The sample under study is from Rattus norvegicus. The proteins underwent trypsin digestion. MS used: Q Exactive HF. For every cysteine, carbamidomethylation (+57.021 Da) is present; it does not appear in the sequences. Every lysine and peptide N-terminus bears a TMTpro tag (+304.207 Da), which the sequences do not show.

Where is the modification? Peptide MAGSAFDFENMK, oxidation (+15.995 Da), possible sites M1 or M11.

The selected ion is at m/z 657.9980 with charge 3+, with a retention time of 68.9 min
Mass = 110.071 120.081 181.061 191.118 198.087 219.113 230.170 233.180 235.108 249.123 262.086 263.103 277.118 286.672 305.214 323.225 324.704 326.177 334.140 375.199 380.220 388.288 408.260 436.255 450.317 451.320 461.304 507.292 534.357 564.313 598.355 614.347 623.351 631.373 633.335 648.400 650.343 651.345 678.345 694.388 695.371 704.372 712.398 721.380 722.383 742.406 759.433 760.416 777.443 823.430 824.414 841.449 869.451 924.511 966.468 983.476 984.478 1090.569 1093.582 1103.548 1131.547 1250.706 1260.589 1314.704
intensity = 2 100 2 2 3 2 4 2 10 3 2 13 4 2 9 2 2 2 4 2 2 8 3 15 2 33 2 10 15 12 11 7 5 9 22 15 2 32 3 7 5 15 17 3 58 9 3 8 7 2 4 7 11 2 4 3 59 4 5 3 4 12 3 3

Assigned site M11: MAGSAFDFENM[+15.9949]K. When tested against b4 at 651.345, b5 at 722.383 and b7 at 984.478, the placement at M11 holds and the placement at M1 does not.

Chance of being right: 99%
Assigned peaks:
- Imm-F, 120.081
- int. AF-CO, 191.118
- int. AF, 219.113
- int. FD-CO, 235.108
- int. FE-CO, 249.123
- int. NM[+15.9949], 262.086
- int. FD, 263.103
- int. FE, 277.118
- whole tag, 305.214
- int. AFD, 334.140
- a1, 408.260
- b1, 436.255
- y1, 451.320
- b2, 507.292
- y2-CH4SO, 534.357
- b3, 564.313
- y2, 598.355
- a4, 623.351
- b4-H2O, 633.335
- y3-CH4SO, 648.400
- b4, 651.345
- y3-H2O, 694.388
- y3-NH3, 695.371
- b5-H2O, 704.372
- y3, 712.398
- b5, 722.383
- y4-CH4SO, 777.443
- y4-H2O, 823.430
- y4-NH3, 824.414
- y4, 841.449
- b6, 869.451
- y5-CH4SO, 924.511
- b7-H2O, 966.468
- b7, 984.478
- a8, 1103.548
- b8, 1131.547
- b9, 1260.589